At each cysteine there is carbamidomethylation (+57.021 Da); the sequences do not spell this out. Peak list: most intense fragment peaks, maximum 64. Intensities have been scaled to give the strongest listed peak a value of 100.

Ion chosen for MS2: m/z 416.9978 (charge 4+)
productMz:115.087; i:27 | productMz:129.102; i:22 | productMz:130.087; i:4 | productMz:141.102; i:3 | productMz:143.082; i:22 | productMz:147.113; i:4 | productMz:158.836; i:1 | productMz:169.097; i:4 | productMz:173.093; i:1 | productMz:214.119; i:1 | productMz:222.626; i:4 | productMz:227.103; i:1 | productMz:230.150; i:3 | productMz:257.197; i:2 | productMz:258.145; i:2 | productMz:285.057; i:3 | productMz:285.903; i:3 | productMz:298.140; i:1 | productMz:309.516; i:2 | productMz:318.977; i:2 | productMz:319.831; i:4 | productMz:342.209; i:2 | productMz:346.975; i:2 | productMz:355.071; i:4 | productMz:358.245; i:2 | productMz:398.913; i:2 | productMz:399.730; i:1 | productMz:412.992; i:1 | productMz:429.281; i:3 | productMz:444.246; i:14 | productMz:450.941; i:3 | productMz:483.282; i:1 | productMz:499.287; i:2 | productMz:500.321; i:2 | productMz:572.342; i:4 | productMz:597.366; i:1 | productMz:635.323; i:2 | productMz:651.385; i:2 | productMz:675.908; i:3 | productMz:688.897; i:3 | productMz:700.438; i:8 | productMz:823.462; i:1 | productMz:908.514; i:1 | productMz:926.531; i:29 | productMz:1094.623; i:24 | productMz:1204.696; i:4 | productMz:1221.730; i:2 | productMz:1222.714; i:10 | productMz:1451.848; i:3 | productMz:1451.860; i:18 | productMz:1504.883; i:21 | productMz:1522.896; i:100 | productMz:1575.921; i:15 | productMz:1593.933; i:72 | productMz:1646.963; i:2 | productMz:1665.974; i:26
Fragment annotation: y1 +K = 147.113; y4 +PAE = 444.246; y4²⁺ = 222.626; y5 +K = 572.342; y6 +K = 700.438; y8 +PE = 926.531; y8³⁺ = 309.516; y9²⁺ +A = 499.287; y10 +P = 1094.623; y11 +K = 1222.714; y12²⁺ +K = 675.908; y12³⁺ = 450.941; y13 +T = 1451.860; y14 +A = 1522.896; y15 +A = 1593.933; b2 +AA = 143.082; b3 +A = 214.119; b12 = 1221.730; y1-H2O = 129.102; y1-NH3 = 130.087; y2-H2O = 258.145; y6-NH3²⁺ = 342.209; y8-H2O = 908.514; y14-H2O = 1504.883; y15-H2O = 1575.921; b7-NH3 = 651.385; b12-NH3 = 1204.696; a2 = 115.087; int. PA-CO = 141.102; int. PA = 169.097; int. AT = 173.093; int. PE = 227.103; int. TK = 230.150; int. KK = 257.197; int. APE = 298.140; int. TKK = 358.245; int. ATKK = 429.281
Leading candidate: AAATKKPAPEKKPAEK
Probability: 99%
Modifications: none | Molecular formula: C74H129N21O22 | Calculated monoisotopic mass: 1663.9621 Da | Precursor mass error: -0.0 ppm | Cleavages seen: 12 of 15 | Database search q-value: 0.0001 | Source protein: Large ribosomal subunit protein uL4 (RPL4, P36578) | Location: 401-416 | Organism: Homo sapiens | Residues the ladder does not order: P9-E10, P13-E15

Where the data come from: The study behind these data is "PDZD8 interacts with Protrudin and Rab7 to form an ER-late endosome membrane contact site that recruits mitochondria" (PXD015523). Species sampled: Homo sapiens. Proteins were proteolysed with trypsin. The instrument used was Q Exactive Plus. Charge deconvolution was applied to those fragments whose charge was readable.